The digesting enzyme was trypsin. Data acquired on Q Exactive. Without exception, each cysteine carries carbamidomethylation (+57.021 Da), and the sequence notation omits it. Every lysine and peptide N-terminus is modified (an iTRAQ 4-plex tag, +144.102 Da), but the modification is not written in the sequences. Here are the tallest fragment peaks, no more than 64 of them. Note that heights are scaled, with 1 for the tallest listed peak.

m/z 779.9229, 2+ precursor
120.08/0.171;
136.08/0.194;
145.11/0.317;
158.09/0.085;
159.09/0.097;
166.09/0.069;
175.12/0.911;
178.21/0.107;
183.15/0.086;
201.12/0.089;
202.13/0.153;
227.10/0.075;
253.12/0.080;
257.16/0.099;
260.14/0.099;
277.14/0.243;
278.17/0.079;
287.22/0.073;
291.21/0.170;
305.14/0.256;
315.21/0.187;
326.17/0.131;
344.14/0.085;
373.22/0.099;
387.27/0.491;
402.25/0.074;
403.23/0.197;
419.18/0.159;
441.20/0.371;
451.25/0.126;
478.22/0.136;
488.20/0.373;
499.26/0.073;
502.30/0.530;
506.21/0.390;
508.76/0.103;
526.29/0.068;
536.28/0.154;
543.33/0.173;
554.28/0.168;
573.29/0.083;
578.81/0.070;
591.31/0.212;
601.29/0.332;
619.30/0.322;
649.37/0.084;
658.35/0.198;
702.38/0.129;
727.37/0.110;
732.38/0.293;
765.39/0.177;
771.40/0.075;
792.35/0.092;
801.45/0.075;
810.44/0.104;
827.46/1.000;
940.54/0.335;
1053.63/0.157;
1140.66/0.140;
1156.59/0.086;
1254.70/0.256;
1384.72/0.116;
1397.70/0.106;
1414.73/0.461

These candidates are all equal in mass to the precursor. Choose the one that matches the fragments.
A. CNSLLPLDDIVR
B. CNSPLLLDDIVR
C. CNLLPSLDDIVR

Option A.

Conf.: 99%
Ion assignments: 145.11 cleaved tag, 158.09 y1-NH3+, 175.12 y1+, 201.12 int(SL), 257.16 y2-NH3+, 277.14 a1+, 305.14 b1+, 326.17 int(PLD), 344.14 int(LDD), 387.27 y3+, 419.18 b2+, 441.20 int(PLDD), 478.22 a3+, 488.20 b3-H2O+, 502.30 y4+, 506.21 b3+, 554.28 int(PLDDI), 591.31 a4+, 601.29 b4-H2O+, 619.30 b4+, 732.38 b5+, 771.40 p-NH3++, 810.44 y7-NH3+, 827.46 y7+, 940.54 y8+, 1053.63 y9+, 1140.66 y10+, 1254.70 y11+, 1384.72 b11+